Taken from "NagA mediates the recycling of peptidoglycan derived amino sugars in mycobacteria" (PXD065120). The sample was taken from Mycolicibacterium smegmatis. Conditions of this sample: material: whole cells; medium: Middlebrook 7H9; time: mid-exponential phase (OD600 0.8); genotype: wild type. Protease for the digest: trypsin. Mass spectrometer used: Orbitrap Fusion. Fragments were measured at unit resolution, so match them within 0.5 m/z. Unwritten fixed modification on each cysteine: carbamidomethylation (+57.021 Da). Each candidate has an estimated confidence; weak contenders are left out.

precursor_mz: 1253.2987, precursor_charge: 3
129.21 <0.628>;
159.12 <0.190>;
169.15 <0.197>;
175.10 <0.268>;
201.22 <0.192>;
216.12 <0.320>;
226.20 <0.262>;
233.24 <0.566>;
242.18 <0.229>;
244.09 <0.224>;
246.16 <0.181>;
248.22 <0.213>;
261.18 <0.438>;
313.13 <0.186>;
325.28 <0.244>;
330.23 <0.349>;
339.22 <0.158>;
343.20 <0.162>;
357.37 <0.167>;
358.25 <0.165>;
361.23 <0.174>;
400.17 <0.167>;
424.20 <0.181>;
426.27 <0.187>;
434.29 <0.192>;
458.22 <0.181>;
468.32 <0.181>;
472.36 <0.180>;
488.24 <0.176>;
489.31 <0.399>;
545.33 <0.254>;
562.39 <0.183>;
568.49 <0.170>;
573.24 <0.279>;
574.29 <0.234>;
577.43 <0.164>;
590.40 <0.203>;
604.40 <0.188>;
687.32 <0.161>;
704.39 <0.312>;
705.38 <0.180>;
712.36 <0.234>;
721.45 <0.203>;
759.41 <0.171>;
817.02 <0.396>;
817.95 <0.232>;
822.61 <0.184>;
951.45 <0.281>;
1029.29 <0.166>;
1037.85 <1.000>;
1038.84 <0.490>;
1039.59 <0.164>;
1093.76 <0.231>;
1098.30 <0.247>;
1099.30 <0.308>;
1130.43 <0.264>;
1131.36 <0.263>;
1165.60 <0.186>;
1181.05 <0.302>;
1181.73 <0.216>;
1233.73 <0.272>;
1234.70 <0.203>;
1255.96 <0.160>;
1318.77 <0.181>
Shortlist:
  FLSQNMMAAEQFTGQPGSTVPLKETIEAFDKLTK | 90%
PTMs: none | Molecular formula: C167H265N41O53S2 | Share of listed intensity explained: 45% | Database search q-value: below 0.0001 | Source protein: ATP synthase subunit beta (atpD, A0R200) | Residues: 411-444 | Organism: Mycolicibacterium smegmatis | Observed mass: 3756.874 Da
Ion assignments:
y2: 248.22
y3: 361.23
y4: 489.31
y5: 604.40
y7: 822.61
y8: 951.45
y10: 1165.60
y14++: 817.02
y19++: 1037.85
y21++: 1130.43
y22++: 1181.05
b2: 261.18
b5: 590.40
b6: 721.45
y1-H2O: 129.21
y3-H2O: 343.20
y4-NH3: 472.36
b3-H2O: 330.23
b4-H2O: 458.22
b5-NH3: 573.24
b6-NH3: 704.39
a2: 233.24
b6-NH3 M+1: 705.38